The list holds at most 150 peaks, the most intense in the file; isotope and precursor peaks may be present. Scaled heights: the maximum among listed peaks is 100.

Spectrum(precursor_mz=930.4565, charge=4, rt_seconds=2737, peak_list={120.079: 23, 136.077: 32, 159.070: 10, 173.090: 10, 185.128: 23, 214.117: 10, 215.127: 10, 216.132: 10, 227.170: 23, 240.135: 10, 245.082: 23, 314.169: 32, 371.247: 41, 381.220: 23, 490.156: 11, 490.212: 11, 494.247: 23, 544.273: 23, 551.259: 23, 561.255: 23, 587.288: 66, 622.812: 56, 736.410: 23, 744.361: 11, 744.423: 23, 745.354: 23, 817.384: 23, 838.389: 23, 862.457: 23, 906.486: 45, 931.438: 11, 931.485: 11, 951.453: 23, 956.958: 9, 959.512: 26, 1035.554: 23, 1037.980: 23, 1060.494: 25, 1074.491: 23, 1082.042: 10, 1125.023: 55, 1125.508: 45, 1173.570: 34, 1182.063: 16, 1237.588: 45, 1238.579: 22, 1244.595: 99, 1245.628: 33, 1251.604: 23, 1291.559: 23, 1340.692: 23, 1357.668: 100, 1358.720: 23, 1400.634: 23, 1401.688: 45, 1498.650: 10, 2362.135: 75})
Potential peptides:
- IAESEKSLAEDAILSSYNVAVQYYDEASKYFSK, probability 0.90
Mods: none | Calculated mass: 3717.7938 Da | Explained intensity: 49% | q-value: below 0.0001
Assigned peaks: 120.079 is imm(F) | 136.077 is imm(Y) | 185.128 is b2 | 214.117 is int. NV | 216.132 is y2-18 | 314.169 is b3 | 381.220 is y3 | 544.273 is y4 | 587.288 is b11^2+ | 622.812 is b12^2+ | 1037.980 is y17^2+ | 1074.491 is y9 | 1125.023 is y19^2+ | 1173.570 is b11 | 1237.588 is y10 | 1244.595 is b12 | 1357.668 is b13 | 1400.634 is y11 | 2362.135 is y20

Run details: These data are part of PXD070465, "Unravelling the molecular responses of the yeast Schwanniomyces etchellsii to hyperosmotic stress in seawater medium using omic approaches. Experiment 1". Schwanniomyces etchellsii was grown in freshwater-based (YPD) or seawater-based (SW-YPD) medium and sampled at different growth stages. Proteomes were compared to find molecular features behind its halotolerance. Conditions of this sample: organism: Schwanniomyces etchellsii; strain: CECT 11406; material: yeast cells. Protease for the digest: trypsin. Instrument | TripleTOF 6600+.